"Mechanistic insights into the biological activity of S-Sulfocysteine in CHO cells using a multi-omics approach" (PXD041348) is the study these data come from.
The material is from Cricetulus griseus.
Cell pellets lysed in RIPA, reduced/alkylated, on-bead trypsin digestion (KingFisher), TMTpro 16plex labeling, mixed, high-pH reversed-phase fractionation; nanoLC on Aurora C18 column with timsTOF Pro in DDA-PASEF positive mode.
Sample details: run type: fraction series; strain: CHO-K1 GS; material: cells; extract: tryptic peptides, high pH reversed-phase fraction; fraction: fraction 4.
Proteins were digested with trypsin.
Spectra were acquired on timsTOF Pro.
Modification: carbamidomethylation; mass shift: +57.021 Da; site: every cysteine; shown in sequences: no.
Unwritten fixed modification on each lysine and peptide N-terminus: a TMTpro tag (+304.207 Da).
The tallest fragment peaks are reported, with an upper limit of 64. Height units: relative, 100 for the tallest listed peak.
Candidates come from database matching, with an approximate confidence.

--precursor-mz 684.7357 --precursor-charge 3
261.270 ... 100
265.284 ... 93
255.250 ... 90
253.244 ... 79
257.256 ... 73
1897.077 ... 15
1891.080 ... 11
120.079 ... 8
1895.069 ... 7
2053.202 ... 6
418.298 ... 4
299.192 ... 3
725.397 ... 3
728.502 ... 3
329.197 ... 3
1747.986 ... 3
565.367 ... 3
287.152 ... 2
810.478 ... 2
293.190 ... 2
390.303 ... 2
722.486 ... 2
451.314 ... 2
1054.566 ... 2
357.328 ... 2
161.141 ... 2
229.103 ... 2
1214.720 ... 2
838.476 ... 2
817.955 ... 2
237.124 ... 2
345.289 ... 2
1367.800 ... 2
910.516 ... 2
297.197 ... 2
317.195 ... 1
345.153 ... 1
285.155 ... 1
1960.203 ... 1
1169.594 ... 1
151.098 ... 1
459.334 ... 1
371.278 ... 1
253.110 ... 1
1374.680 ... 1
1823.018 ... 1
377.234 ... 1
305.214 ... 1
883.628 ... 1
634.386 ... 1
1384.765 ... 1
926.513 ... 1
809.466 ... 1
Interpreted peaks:
451.31: y1 +K
883.63: y2 +K
1214.72: y5 +SED
817.96: y8++ +FCL
418.30: b1 +L
565.37: b2 +F
725.40: b3 +C
838.48: b4 +L
1054.57: b6 +SE
1169.59: b7 +D
390.30: a1
120.08: imm. F
305.21: cleaved tag
Peptide: LFCLSEDKK
Probability correct: 90%
Molecular formula: C74[13C]21H157N15[15N]6O25S | Intensity explained: 6% | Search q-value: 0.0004